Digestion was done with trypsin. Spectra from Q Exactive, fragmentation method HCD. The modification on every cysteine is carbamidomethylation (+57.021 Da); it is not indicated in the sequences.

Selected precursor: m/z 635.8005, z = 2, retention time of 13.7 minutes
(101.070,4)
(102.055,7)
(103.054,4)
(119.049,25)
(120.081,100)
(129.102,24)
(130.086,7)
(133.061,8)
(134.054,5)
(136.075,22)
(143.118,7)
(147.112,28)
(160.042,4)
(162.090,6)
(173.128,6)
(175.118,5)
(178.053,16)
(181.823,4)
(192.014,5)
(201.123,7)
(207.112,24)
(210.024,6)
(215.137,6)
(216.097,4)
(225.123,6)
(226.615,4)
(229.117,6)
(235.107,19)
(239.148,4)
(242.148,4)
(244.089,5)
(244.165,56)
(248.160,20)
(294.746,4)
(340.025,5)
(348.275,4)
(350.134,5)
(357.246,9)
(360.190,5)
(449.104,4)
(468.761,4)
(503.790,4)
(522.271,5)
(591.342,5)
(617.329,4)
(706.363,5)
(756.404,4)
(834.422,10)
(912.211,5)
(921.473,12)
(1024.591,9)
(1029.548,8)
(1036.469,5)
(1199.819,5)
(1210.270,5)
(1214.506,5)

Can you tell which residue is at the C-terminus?
It is lysine (K).

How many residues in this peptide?
Number of residues: 12.

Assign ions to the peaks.
147.112: y1 +K, 244.165: y2 +P, 357.246: y3 +I, 591.342: y5 +SF, 834.422: y8 +GAD, 921.473: y9 +S, 235.107: b2 +FS, 350.134: b3 +D, 129.102: y1-H2O, 130.086: y1-NH3, 207.112: a2, 216.097: int. SGA, 120.081: Imm-F

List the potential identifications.
FSDSGADSFIPK, 99%

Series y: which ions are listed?
y1, y2, y3, y5, y8 and y9.

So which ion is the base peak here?
What appears at m/z 120.081 is Imm-F, namely the immonium ion of phenylalanine.